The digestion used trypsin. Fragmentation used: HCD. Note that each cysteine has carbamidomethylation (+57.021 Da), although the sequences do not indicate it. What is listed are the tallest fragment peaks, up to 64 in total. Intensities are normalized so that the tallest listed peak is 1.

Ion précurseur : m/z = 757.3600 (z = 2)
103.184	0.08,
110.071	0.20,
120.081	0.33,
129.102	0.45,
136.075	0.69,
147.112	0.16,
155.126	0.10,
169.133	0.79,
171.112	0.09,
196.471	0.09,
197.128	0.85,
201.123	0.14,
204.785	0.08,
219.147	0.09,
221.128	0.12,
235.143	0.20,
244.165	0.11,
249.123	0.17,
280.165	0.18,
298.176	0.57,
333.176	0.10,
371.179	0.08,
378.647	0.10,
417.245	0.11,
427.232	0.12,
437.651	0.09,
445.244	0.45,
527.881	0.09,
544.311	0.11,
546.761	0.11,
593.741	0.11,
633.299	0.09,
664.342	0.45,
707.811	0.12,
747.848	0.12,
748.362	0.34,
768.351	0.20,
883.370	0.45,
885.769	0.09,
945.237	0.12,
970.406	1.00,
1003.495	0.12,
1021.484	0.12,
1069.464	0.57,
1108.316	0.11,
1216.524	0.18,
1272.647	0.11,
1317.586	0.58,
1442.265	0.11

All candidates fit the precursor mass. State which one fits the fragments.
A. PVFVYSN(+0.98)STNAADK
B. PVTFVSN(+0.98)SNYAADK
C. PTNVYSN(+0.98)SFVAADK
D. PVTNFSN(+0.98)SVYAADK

B, which is PVTFVSN(+0.98)SNYAADK.

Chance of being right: 0.98
Explained peaks: 970.406 y9 | 197.128 b2 | 169.133 a2 | 136.075 Imm-Y | 1317.586 y12 | 1069.464 y10 | 298.176 b3 | 445.244 b4 | 883.370 y8 | 129.102 y1-H2O | 748.362 p-H2O^2 | 120.081 Imm-F | 768.351 y7 | 280.165 b3-H2O | 249.123 internal TF | 147.112 y1 | 201.123 internal VT | 221.128 internal TF-CO | 427.232 b4-H2O | 544.311 b5 | 417.245 a4 | 333.176 y3